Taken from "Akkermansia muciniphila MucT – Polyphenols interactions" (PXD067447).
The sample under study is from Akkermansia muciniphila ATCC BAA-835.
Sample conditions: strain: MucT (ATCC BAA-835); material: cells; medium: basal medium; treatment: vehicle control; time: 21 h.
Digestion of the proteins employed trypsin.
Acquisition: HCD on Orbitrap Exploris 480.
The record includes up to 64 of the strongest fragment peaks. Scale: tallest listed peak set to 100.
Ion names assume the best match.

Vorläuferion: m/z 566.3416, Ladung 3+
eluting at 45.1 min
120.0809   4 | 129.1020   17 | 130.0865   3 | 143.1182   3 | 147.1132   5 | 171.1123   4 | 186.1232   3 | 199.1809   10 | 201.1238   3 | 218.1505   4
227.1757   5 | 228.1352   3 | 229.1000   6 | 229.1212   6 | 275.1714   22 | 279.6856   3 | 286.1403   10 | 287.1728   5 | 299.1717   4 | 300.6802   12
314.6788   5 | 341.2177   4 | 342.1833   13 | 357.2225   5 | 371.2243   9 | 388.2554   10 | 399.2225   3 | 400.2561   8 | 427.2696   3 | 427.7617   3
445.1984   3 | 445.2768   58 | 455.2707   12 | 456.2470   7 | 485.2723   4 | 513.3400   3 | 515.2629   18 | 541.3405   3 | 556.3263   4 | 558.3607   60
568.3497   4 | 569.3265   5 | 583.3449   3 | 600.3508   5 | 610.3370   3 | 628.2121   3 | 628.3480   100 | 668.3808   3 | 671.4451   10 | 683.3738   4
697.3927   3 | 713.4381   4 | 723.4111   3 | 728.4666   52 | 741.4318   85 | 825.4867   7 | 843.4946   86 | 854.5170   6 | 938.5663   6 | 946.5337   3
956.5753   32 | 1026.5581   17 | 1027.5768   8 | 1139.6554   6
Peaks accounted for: y1 at 147.1132; y2 at 218.1505; y3 at 275.1714; y4 at 388.2554; y5 at 445.2768; y6 at 558.3607; y6^2 at 279.6856; y7 at 671.4451; y8 at 728.4666; y9 at 843.4946; y10 at 956.5753; b3 at 287.1728; b5 at 515.2629; b6 at 628.3480; b6^2 at 314.6788; b7 at 741.4318; b7^2 at 371.2243; b8 at 854.5170; b8^2 at 427.7617; b9^2 at 485.2723; b10 at 1026.5581; b11 at 1139.6554; y1-H2O at 129.1020; y1-NH3 at 130.0865; y2-NH3 at 201.1238; y6-NH3 at 541.3405; y9-H2O at 825.4867; y10-H2O at 938.5663; b6-H2O at 610.3370; a6 at 600.3508; a7 at 713.4381; internal GL-CO at 143.1182; internal GL at 171.1123; internal GK at 186.1232; internal IL-CO at 199.1809; internal IL at 227.1757; internal GIG at 228.1352; internal PM at 229.1000; internal LDG at 286.1403; internal GIGA at 299.1717; internal GLLG at 341.2177; internal PMI at 342.1833; internal LLDG at 399.2225; internal PMIL at 455.2707; internal PMILL at 568.3497
Call: TGKPMILLDGLLGIGAK
Confidence in the match: 99%
Mass error: +4.3 ppm; Bonds covered: 13 of 16; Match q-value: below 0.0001; From protein: ADP-dependent (S)-NAD(P)H-hydrate dehydratase (nnrD, B2URH2); Location: 112-128; Precursor neutral mass: 1696.003 Da